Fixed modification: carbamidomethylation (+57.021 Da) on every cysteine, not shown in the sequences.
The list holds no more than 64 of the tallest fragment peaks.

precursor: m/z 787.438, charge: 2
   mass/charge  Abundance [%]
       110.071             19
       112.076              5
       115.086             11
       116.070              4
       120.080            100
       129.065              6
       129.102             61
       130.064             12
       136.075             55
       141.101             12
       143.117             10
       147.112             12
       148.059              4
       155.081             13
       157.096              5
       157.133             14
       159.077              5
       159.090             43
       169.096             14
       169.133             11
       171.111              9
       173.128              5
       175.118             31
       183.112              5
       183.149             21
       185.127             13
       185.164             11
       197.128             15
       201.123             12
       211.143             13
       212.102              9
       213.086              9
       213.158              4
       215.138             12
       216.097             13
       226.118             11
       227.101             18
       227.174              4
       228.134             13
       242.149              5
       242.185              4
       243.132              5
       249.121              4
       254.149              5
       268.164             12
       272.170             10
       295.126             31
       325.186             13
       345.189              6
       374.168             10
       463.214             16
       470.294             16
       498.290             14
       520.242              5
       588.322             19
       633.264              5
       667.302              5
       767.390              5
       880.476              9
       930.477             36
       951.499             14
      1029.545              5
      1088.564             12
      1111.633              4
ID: IKLDLPINFGPAFE
Estimated confidence: moderate
Observed mass: 1572.861 Da
Ions assigned: 120.08 = imm. F; 148.06 = y1; 226.12 = GPA internal; 242.19 = b2; 295.13 = y2; 325.19 = PIN internal; 463.21 = y4; 470.29 = b4; 667.30 = y6; 1111.63 = b10

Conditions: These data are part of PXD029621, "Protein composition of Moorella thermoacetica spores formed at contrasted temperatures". The sample under study is from Moorella thermoacetica ATCC 39073. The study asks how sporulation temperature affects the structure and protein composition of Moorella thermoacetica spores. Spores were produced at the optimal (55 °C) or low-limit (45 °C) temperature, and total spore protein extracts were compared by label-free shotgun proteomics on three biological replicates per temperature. The sample: strain: ATCC 39073; material: spores; treatment: sporulation at 55 °C; medium: meat liver agar; extract: total spore protein extract. Digestion protease: trypsin. Recorded with HCD fragmentation (instrument: Exactive Plus).